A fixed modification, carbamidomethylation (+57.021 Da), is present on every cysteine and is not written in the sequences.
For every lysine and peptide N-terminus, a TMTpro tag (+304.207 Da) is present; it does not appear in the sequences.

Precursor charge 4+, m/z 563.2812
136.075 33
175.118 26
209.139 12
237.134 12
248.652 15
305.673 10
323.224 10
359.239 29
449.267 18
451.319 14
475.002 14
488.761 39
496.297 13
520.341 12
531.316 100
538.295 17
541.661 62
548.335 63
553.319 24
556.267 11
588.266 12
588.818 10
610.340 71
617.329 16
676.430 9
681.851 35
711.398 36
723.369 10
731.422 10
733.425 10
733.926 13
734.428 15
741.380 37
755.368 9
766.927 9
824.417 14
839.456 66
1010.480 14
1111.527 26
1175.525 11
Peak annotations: y1 +R (175.12), y3 +AI (359.24), y4 +H (496.30), y4(2+) (248.65), y5 +G (553.32), y6 +G (610.34), y6(2+) (305.67), y7 +M (741.38), y11 (1175.53), y11(2+) (588.27), b2 +SG (449.27), b3 +V (548.34), b4 +Y (711.40), b5 +Q (839.46), b6(2+) +H (488.76), b7(2+) +V (538.30), b8(2+) +T (588.82), b9(2+) +G (617.33), b10(2+) +E (681.85), b11(2+) +M(+15.99) (755.37), y8-CH4SO (824.42), y10-CH4SO (1010.48), y11-CH4SO (1111.53), y11-CH4SO(2+) (556.27), a3 (520.34), int HV-CO (209.14), int HV (237.13), Imm-Y (136.08)
Plausible peptides:
1) SGVYQHVTGEM(+15.99)MGGHAIR, almost certain
Modifications: oxidation on M11 | Chemical formula: C89[13C]7H153N27[15N]2O29S2 | Calculated monoisotopic mass: 2249.1006 Da | Intensity explained: 72% | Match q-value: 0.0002 | Protein's organism: Homo sapiens | Neutral mass: 2249.096 Da

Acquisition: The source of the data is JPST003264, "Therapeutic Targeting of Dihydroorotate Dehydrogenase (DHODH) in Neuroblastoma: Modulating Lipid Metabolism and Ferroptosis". Source species: Homo sapiens. Recorded for this sample: strain: SK-N-BE(2)C; material: cells; medium: DMEM with 10% fetal bovine serum; mixed conditions: Regorafenib vs DMSO vehicle, DHODH shRNA knockdown vs LacZ control; fraction: fraction 7. Enzyme: trypsin. Which instrument and fragmentation? Orbitrap Fusion Lumos and HCD.